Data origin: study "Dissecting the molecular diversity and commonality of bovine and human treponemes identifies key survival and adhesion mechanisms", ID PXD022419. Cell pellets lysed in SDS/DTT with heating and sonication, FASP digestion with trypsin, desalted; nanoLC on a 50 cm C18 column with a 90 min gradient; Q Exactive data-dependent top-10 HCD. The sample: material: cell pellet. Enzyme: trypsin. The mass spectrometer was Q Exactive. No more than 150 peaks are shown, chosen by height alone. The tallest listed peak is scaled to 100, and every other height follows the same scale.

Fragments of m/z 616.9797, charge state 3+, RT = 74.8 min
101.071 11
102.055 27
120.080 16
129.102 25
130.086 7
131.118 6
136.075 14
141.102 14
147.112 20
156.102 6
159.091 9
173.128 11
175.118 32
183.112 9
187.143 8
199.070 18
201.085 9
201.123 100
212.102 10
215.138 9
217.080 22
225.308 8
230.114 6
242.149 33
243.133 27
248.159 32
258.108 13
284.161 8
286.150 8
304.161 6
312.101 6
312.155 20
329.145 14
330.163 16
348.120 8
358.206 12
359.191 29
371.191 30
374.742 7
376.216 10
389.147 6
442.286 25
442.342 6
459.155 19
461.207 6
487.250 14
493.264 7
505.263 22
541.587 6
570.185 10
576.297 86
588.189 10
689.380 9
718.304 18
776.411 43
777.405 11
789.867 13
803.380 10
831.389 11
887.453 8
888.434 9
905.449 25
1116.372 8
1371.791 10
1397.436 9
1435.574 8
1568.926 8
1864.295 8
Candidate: IQEMSEIIESIAEQTK [near certain]
PTMs: none; Chemical formula: C78H133N19O30S; Theoretical neutral mass: 1847.9186 Da; Precursor mass error: -0.7 ppm; Intensity explained: 49%; Backbone bonds with an ion: 12 of 15; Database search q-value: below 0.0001; From protein: Methyl-accepting transducer domain-containing protein (HMPREF9195_00425, A0AA87TFN5); Residues: 449-464; Precursor neutral mass: 1847.917 Da
Assigned peaks:
  147.112 y1
  248.159 y2
  376.216 y3
  505.263 y4
  576.297 y5
  689.380 y6
  776.411 y7
  905.449 y8
  242.149 b2
  371.191 b3
  718.304 b6
  831.389 b7
  129.102 y1-H2O
  130.086 y1-NH3
  358.206 y3-H2O
  359.191 y3-NH3
  487.250 y4-H2O
  888.434 y8-NH3
  312.155 int. SEI-H2O
  329.145 int. AEQ
  330.163 int. SEI
  348.120 int. EMS
  389.147 int. QEM
  461.207 int. MSEI
  101.071 imm(Q)
  102.055 imm(E)